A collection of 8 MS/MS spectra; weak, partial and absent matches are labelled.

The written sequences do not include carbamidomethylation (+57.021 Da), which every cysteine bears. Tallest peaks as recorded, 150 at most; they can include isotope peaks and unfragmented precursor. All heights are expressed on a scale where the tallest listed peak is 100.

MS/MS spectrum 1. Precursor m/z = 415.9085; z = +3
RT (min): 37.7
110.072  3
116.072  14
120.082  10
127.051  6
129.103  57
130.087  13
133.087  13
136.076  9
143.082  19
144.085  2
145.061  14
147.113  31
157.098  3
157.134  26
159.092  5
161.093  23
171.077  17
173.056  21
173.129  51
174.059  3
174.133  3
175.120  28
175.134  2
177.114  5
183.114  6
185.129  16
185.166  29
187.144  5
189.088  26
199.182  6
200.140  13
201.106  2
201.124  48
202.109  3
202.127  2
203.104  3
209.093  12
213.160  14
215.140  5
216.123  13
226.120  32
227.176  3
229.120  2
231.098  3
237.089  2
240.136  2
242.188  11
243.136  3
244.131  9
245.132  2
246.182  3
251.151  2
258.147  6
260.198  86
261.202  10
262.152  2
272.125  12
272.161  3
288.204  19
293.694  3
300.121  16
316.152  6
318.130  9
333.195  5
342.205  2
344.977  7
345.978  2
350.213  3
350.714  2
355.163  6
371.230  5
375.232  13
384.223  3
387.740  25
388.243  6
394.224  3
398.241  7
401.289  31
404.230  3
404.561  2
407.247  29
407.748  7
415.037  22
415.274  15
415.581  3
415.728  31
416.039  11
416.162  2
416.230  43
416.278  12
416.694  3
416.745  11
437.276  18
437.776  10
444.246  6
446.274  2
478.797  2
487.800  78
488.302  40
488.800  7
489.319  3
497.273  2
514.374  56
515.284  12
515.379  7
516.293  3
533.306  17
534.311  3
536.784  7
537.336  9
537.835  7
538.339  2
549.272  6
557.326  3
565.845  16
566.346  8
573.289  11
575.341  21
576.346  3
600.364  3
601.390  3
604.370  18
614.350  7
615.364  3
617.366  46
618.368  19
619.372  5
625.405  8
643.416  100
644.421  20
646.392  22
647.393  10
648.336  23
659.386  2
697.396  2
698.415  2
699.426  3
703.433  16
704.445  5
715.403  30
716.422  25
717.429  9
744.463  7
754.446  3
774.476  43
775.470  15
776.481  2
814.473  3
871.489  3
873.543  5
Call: DGVTVAKSIDLK (99%)
Calculated mass: 1244.6976 Da
Bonds covered: 10 of 11
Observed mass: 1244.704 Da
Annotated peaks: 260.198 (y2), 487.800 (y9++), 129.103 (y1-H2O), 774.476 (y7), 488.302 (y9++ M+1), 147.113 (y1), 387.740 (y7++), 575.341 (y5), 173.056 (b2), 437.276 (y8++), 565.845 (y11++), 703.433 (y6), 145.061 (a2), 130.087 (y1-NH3), 272.125 (b3), 242.188 (y2-H2O), 261.202 (y2 M+1), 437.776 (y8++ M+1), 537.336 (y10++), 244.131 (a3), 566.346 (y11++ M+1), 537.835 (y10++ M+1), 488.800 (y9++ M+2), 388.243 (y7++ M+1), 316.152 (int SID), 355.163 (b4-H2O), 444.246 (int KSID), 258.147 (int GVT), 873.543 (y8), 371.230 (int VTVA), 576.346 (y5 M+1), 871.489 (b9), 174.059 (b2 M+1), 272.161 (int TVA), 557.326 (y5-H2O), 478.797 (y9-H2O++), 245.132 (a3 M+1), 342.205 (int IDL), 240.136 (int GVT-H2O), 538.339 (y10++ M+2)

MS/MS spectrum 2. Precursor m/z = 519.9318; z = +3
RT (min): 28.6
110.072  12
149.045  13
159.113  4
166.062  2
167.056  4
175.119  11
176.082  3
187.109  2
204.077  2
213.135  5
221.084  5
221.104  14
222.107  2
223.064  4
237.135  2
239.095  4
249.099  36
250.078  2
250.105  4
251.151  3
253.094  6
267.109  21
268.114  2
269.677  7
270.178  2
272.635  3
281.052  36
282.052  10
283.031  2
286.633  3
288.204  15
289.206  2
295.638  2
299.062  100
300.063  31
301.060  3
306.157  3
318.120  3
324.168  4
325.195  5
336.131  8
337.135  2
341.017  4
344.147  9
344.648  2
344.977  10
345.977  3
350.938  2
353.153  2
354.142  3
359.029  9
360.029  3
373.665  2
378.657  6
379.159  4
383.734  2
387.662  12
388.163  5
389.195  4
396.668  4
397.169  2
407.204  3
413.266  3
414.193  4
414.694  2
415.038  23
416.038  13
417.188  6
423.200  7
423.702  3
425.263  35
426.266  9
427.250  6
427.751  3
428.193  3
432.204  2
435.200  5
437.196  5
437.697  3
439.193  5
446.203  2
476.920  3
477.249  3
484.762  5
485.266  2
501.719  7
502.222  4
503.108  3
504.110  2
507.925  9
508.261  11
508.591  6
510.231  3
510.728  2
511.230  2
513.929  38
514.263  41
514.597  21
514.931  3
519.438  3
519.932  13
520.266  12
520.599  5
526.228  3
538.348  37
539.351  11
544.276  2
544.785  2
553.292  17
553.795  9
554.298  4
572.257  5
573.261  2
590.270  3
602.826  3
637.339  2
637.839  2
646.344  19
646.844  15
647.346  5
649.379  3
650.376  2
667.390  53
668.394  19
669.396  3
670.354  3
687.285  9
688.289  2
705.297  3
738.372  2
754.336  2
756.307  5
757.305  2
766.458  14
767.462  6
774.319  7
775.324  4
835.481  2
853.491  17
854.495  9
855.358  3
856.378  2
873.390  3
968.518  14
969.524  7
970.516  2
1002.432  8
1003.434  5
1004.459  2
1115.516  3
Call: EHSVHDSVELHLR (99%)
Calculated mass: 1556.7696 Da
Bonds covered: 12 of 12
Observed mass: 1556.774 Da
Annotated peaks: 667.390 (y5), 514.263 (parent-H2O+++ M+1), 513.929 (parent-H2O+++), 538.348 (y4), 249.099 (b2-H2O), 425.263 (y3), 267.109 (b2), 514.597 (parent-H2O+++ M+2), 668.394 (y5 M+1), 646.344 (y11++), 853.491 (y7), 553.292 (y9++), 288.204 (y2), 646.844 (y11++ M+1), 968.518 (y8), 766.458 (y6), 519.932 (parent+++), 387.662 (b7-H2O++), 520.266 (parent+++ M+1), 110.072 (imm(H)), 175.119 (y1), 539.351 (y4 M+1), 344.147 (b6-H2O++), 426.266 (y3 M+1), 553.795 (y9++ M+1), 687.285 (b6-H2O), 854.495 (y7 M+1), 336.131 (b3-H2O), 1002.432 (b9-H2O), 774.319 (b7-H2O), 501.719 (b9-H2O++), 969.524 (y8 M+1), 269.677 (y4++), 427.250 (y7++), 253.094 (int HD), 767.462 (y6 M+1), 388.163 (b7-H2O++ M+1), 435.200 (b4-H2O), 213.135 (y3++), 439.193 (int SVHD), 325.195 (y5-H2O++), 437.196 (b8-H2O++), 572.257 (b5-H2O), 484.762 (y8++), 1003.434 (b9-H2O M+1), 647.346 (y11++ M+2), 520.599 (parent+++ M+2), 502.222 (b9-H2O++ M+1), 396.668 (b7++), 159.113 (int SV-CO), 250.105 (b2-H2O M+1), 324.168 (int HSV), 775.324 (b7-H2O M+1), 554.298 (y9++ M+2), 649.379 (y5-H2O), 669.396 (y5 M+2), 476.920 (y12+++), 306.157 (int HSV-H2O), 286.633 (b5-H2O++), 873.390 (b8-H2O), 602.826 (y10++), 514.931 (parent-H2O+++ M+3), 705.297 (b6), 437.697 (b8-H2O++ M+1), 590.270 (b5), 427.751 (y7++ M+1), 1115.516 (b10-H2O), 354.142 (b3), 251.151 (int LH), 237.135 (int VH), 268.114 (b2 M+1), 344.648 (b6-H2O++ M+1), 688.289 (b6-H2O M+1), 187.109 (int SV), 289.206 (y2 M+1), 270.178 (y4++ M+1), 637.339 (y11-H2O++), 637.839 (y11-H2O++ M+1), 353.153 (b6++), 397.169 (b7++ M+1), 446.203 (b8++), 337.135 (b3-H2O M+1), 485.266 (y8++ M+1), 573.261 (b5-H2O M+1), 835.481 (y7-H2O), 295.638 (b5++), 383.734 (y6++)

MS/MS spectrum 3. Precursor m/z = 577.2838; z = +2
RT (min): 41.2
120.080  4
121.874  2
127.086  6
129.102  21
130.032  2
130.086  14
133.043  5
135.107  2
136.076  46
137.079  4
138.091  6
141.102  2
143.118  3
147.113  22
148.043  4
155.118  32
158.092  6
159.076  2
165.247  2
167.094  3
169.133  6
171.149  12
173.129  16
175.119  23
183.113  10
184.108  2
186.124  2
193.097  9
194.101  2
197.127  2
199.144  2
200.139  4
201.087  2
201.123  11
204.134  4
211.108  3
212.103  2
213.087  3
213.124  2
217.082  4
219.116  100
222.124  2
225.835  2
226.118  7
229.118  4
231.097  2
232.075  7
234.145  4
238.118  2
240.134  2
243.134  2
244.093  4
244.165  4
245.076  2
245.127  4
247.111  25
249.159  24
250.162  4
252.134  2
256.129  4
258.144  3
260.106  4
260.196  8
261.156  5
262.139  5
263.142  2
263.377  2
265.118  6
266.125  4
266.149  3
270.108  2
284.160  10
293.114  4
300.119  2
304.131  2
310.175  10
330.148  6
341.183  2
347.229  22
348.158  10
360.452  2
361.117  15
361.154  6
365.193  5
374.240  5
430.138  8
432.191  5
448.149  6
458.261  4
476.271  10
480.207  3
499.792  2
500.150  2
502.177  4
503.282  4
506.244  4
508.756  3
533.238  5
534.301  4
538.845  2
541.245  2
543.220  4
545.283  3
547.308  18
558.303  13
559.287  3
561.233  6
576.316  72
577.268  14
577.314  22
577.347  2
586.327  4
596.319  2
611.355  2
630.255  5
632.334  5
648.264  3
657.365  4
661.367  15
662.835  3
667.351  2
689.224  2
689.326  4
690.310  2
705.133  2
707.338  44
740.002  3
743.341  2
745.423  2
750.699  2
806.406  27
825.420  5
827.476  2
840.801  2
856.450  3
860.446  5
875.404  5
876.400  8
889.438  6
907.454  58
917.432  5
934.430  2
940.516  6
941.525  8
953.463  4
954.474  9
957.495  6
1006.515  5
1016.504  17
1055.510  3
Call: M(+15.99)VTVCAESLK (99%)
Calculated mass: 1152.5519 Da
Bonds covered: 9 of 9
Observed mass: 1152.553 Da
Annotated peaks: 219.116 (a2), 907.454 (y8), 707.338 (y6), 806.406 (y7), 247.111 (b2), 147.113 (y1), 347.229 (y3), 129.102 (y1-H2O), 547.308 (y5), 361.117 (int CAE), 130.086 (y1-NH3), 284.160 (b3-CH4SO), 183.113 (b2-CH4SO), 348.158 (b3), 476.271 (y4), 260.196 (y2), 448.149 (int CAES), 361.154 (int TVC), 330.148 (b3-H2O), 889.438 (y8-H2O), 133.043 (imm(C(cam))), 432.191 (int TVCA), 1006.515 (y9), 458.261 (y4-H2O), 689.326 (y6-H2O), 545.283 (parent-CH4SO++), 690.310 (y6-NH3), 743.341 (b7-CH4SO)

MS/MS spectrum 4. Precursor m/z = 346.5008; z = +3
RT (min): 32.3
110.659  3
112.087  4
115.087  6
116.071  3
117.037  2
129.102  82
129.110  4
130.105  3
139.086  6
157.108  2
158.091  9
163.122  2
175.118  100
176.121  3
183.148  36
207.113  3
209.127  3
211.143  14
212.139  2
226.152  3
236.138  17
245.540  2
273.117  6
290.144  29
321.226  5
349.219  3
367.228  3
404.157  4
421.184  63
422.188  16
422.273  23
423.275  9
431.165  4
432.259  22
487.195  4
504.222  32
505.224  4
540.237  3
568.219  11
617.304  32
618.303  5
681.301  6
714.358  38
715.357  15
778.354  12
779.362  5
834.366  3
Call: MKPLM(+15.99)MDR (98%)
Calculated mass: 1036.4868 Da
Bonds covered: 6 of 7
Observed mass: 1036.481 Da
Annotated peaks: 175.118 (y1), 421.184 (y3), 714.358 (y6-CH4SO), 183.148 (int PL-CO), 504.222 (y4-CH4SO), 617.304 (b5), 290.144 (y2), 422.188 (y3 M+1), 715.357 (y6-CH4SO M+1), 211.143 (int PL), 778.354 (y6), 568.219 (y4), 158.091 (y1-NH3), 273.117 (y2-NH3), 681.301 (y5), 779.362 (y6 M+1), 618.303 (b5 M+1), 112.087 (imm(R-NH3)), 505.224 (y4-CH4SO M+1), 404.157 (y3-NH3), 226.152 (int KP), 176.121 (y1 M+1), 157.108 (y1-H2O)

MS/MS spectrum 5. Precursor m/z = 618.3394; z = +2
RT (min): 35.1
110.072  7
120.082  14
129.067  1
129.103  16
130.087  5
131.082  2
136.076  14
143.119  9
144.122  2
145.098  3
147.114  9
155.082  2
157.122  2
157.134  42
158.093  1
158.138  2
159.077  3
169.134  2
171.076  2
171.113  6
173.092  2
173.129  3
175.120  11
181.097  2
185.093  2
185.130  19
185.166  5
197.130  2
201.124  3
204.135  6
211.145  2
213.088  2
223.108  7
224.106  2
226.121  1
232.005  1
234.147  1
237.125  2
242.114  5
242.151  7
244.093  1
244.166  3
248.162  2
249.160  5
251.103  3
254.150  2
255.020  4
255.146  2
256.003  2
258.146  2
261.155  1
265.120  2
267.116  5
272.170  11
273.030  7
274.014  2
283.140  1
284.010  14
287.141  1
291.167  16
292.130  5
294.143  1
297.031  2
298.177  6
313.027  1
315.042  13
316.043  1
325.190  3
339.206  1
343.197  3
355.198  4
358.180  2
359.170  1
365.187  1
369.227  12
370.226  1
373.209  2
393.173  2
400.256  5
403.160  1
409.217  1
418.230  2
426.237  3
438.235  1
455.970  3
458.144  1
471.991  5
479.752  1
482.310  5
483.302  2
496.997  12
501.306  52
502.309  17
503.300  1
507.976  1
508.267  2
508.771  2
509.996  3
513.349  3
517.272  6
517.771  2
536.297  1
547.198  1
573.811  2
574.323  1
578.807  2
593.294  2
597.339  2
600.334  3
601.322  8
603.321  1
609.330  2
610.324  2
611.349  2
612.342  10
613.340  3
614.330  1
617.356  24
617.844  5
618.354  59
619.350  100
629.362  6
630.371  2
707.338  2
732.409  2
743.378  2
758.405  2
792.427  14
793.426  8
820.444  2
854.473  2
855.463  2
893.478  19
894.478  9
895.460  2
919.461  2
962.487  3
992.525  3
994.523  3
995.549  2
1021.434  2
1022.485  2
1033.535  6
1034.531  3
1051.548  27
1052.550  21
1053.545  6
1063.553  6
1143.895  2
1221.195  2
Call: ALGTTYQPLSGK (99%)
Calculated mass: 1234.6558 Da
Bonds covered: 9 of 11
Observed mass: 1234.664 Da
Annotated peaks: 501.306 (y5), 157.134 (a2), 1051.548 (y10), 1052.550 (y10 M+1), 185.130 (b2), 893.478 (y8), 502.309 (y5 M+1), 291.167 (y3), 129.103 (y1-H2O), 792.427 (y7), 136.076 (imm(Y)), 612.342 (y6-NH3), 143.119 (int LG-CO), 147.114 (y1), 894.478 (y8 M+1), 793.426 (y7 M+1), 242.151 (b3), 171.113 (int LG), 1033.535 (y10-H2O), 629.362 (y6), 204.135 (y2), 298.177 (int PLS), 517.272 (y10-H2O++), 1053.545 (y10 M+2), 292.130 (int YQ), 130.087 (y1-NH3), 355.198 (int PLSG), 201.124 (int LS), 613.340 (y6-NH3 M+1), 1034.531 (y10-H2O M+1), 994.523 (y9), 426.237 (b5-H2O), 159.077 (int GT), 325.190 (b4-H2O), 173.129 (int LS-CO), 343.197 (b4), 158.138 (a2 M+1), 611.349 (y6-H2O), 373.209 (int LGTT), 211.145 (int PL), 517.771 (y10-H2O++ M+1), 630.371 (y6 M+1), 258.146 (int LSG), 609.330 (parent-H2O++), 573.811 (y11-H2O++), 237.125 (int TY-CO), 265.120 (int TY), 144.122 (int LG-CO M+1), 131.082 (int GT-CO), 339.206 (int QPL), 226.121 (int QP), 438.235 (y8-H2O++)

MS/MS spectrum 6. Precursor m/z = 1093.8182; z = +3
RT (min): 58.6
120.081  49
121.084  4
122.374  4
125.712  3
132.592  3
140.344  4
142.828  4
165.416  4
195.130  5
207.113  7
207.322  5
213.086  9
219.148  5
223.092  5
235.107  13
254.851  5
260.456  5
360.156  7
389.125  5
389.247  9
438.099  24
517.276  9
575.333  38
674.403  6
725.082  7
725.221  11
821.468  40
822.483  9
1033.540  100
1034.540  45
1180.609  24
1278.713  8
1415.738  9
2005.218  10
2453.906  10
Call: SSPDENENEVEDSADFVSFFPDFVWTLR selected as M+1 (60%)
Observed mass: 3278.433 Da (M+1 peak)
Annotated peaks: 1033.540 (y8), 120.081 (imm(F)), 1034.540 (y8 M+1), 821.468 (y6), 575.333 (y4), 1180.609 (y9), 235.107 (int SF), 517.276 (y8++), 213.086 (int PD), 389.247 (y3), 360.156 (int FPD), 207.113 (int SF-CO), 674.403 (y5), 195.130 (y3++), 121.084 (imm(F) M+1)

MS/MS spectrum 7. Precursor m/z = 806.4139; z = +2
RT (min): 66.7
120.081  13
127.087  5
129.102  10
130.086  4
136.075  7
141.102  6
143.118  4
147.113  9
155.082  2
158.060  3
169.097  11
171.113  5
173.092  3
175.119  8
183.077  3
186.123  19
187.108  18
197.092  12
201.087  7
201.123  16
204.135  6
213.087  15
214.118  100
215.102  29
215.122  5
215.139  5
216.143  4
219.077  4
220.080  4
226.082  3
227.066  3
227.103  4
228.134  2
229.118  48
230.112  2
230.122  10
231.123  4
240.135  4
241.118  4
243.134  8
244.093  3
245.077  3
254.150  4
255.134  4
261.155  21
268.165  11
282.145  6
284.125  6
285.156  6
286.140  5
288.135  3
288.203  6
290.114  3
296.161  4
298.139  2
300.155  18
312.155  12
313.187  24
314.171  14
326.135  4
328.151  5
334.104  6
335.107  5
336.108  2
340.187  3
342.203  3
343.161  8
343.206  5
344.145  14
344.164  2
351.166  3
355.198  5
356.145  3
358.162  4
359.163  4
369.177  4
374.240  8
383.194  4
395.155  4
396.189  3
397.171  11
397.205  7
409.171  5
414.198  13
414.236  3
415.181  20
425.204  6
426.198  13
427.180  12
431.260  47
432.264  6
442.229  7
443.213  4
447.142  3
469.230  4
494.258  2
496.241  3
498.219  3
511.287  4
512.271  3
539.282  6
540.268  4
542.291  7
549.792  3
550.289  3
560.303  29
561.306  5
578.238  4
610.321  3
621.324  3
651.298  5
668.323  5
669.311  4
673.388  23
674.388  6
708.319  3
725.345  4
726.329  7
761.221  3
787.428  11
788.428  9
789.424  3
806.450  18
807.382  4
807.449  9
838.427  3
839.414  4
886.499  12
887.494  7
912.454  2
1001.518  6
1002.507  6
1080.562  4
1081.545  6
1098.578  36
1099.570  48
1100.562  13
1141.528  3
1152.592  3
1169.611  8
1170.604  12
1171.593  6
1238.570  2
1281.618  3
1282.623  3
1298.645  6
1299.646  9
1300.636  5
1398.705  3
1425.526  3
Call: VN(+0.98)VEAPDVNLEGLGGK (95%)
Calculated mass: 1610.8152 Da
Bonds covered: 14 of 15
Observed mass: 1610.813 Da
Annotated peaks: 431.260 (y5), 1098.578 (y11), 215.102 (b2), 560.303 (y6), 673.388 (y7), 261.155 (y3), 415.181 (int N(+0.98)VEA), 186.123 (y2-H2O), 300.155 (int VEA), 187.108 (a2), 314.171 (b3), 344.145 (int N(+0.98)VE), 426.198 (int PDVN), 414.198 (int NLEG), 197.092 (b2-H2O), 886.499 (y9), 312.155 (int PDV), 787.428 (y8), 129.102 (y1-H2O), 147.113 (y1), 788.428 (y8 M+1), 374.240 (y4), 1169.611 (y12), 542.291 (y6-H2O), 442.229 (int DVNL), 887.494 (y9 M+1), 397.205 (int VEAP), 726.329 (b7), 1001.518 (y10), 1081.545 (y11-NH3), 425.204 (b4-H2O), 432.264 (y5 M+1), 539.282 (int PDVNL), 674.388 (y7 M+1), 282.145 (int VEA-H2O), 284.125 (int APD), 204.135 (y2), 285.156 (int GLGG), 668.323 (int PDVNLE), 561.306 (y6 M+1), 130.086 (y1-NH3), 1080.562 (y11-H2O), 443.213 (b4), 326.135 (int N(+0.98)VE-H2O), 383.194 (int APDV), 296.161 (b3-H2O), 549.792 (y11++), 708.319 (b7-H2O), 414.236 (y5-NH3), 496.241 (b5-H2O), 550.289 (y11++ M+1), 1152.592 (y12-NH3), 228.134 (int GLG), 298.139 (int EAP)

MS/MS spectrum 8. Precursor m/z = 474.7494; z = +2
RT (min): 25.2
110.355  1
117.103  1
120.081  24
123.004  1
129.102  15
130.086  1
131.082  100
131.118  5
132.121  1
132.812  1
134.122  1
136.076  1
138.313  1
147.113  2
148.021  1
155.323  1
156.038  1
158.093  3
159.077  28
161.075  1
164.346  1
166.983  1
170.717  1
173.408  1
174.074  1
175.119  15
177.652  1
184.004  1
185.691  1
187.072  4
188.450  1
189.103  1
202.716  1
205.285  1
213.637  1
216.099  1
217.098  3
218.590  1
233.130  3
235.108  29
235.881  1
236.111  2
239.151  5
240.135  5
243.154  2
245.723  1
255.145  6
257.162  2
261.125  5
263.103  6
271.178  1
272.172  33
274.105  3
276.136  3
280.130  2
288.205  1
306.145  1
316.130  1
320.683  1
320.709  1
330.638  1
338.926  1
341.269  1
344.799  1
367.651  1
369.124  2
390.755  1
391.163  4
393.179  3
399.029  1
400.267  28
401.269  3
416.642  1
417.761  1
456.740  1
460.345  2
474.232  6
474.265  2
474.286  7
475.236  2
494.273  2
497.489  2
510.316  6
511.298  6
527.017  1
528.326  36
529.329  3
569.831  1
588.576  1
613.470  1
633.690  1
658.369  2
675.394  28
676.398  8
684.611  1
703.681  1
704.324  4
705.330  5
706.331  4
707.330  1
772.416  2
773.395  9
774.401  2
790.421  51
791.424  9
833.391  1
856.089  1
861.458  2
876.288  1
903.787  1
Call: SAN(+0.98)FQKPR (99%)
Calculated mass: 947.4825 Da
Bonds covered: 7 of 7
Observed mass: 947.484 Da
Annotated peaks: 131.082 (a2), 790.421 (y6), 528.326 (y4), 272.172 (y2), 235.108 (int N(+0.98)F-CO), 159.077 (b2), 400.267 (y3), 675.394 (y5), 120.081 (imm(F)), 175.119 (y1), 791.424 (y6 M+1), 773.395 (y6-NH3), 676.398 (y5 M+1), 511.298 (y4-NH3), 263.103 (int N(+0.98)F), 510.316 (y4-H2O), 255.145 (y2-NH3), 391.163 (int N(+0.98)FQ), 187.072 (int AN(+0.98)), 529.329 (y4 M+1), 401.269 (y3 M+1), 274.105 (b3), 276.136 (int FQ), 158.093 (y1-NH3), 257.162 (int QK), 861.458 (y7), 774.401 (y6-NH3 M+1), 658.369 (y5-NH3), 236.111 (int N(+0.98)F-CO M+1)

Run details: The sample was taken from Homo sapiens. Proteins were digested with trypsin. The spectra were recorded with HCD fragmentation.